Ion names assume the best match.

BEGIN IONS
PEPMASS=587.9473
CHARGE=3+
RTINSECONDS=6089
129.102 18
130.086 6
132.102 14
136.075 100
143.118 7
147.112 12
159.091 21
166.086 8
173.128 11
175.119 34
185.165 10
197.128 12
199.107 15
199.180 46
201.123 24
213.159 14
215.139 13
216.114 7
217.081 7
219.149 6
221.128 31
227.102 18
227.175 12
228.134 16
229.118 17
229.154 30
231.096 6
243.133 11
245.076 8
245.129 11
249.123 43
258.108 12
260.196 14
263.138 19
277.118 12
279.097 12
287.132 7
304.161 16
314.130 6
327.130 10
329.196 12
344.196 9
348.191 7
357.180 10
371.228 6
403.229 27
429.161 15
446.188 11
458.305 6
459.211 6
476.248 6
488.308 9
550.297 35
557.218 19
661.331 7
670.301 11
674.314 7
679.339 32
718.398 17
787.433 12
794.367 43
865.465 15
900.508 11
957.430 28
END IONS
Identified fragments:
  136.075 imm(Y)
  175.119 y1
  221.128 a2
  249.123 b2
  287.132 y2-17
  304.161 y2
  348.191 b3
  403.229 y3
  476.248 b4
  550.297 y4
  661.331 y5-18
  674.314 b6-18
  679.339 y5
  794.367 y6
  957.430 y7
Putative peptide: TFVQESIYDEFVER
Match probability: 99%
Modified residues: none
Molecular formula: C80H116N18O27
Precursor mass error: -3.2 ppm
Residues the ladder does not order: T1-F2, E5-I7

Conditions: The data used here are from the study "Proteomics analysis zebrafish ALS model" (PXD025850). Sampled organism(s): Danio rerio. Sample conditions: material: whole larvae; time: 6 days post fertilization. The enzyme used for digestion was trypsin. MS/MS acquired on Q Exactive.